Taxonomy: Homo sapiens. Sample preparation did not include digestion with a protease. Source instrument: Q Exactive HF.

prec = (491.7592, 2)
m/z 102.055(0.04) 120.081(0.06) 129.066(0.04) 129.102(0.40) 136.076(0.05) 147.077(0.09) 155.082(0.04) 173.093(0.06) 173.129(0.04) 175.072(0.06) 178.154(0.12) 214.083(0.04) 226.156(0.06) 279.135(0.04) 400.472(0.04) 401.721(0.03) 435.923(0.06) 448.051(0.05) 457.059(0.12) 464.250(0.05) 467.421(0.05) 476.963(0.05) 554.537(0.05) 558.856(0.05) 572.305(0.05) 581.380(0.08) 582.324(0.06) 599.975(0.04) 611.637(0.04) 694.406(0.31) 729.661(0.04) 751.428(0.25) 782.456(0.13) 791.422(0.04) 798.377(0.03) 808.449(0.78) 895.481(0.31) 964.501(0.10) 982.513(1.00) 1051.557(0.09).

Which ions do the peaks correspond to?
{"120.081": "F immonium", "129.102": "y1-H2O", "147.077": "a2", "175.072": "b2", "214.083": "b3-H2O", "694.406": "y5", "751.428": "y6", "791.422": "y7-NH3", "808.449": "y7", "895.481": "y8", "982.513": "prec"}

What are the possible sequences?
{"SSGGPFRFK": "99%"}

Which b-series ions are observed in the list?
b2.

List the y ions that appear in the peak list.
y5, y6, y7 and y8.